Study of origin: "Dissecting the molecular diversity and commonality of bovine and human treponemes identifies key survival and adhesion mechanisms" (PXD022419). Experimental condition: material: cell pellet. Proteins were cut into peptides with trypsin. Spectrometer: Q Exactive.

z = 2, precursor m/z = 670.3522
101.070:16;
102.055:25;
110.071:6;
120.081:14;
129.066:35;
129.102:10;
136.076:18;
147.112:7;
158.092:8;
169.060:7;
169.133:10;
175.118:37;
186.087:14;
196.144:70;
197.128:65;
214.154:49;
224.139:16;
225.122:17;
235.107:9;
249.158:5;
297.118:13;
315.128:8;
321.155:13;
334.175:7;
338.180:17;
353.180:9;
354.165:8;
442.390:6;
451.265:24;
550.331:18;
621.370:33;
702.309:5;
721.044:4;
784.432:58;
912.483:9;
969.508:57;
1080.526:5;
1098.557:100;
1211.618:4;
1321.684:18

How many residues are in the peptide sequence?
Its length is 11 residues.

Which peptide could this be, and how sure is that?
QIEGQYAVIYR (confident)

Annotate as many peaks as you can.
1098.557  y9
784.432  y6
969.508  y8
214.154  a2
175.118  y1
621.370  y5
102.055  imm E
451.265  y3
136.076  imm Y
550.331  y4
338.180  y2
225.122  b2-NH3
224.139  b2-H2O
101.070  a1
186.087  internal GQ
297.118  internal EGQ-H2O
321.155  y2-NH3
235.107  internal YA
353.180  b3-H2O
912.483  y7
158.092  y1-NH3
354.165  b3-NH3
315.128  internal EGQ
334.175  internal YAV
1080.526  y9-H2O
702.309  b6-NH3
1211.618  y10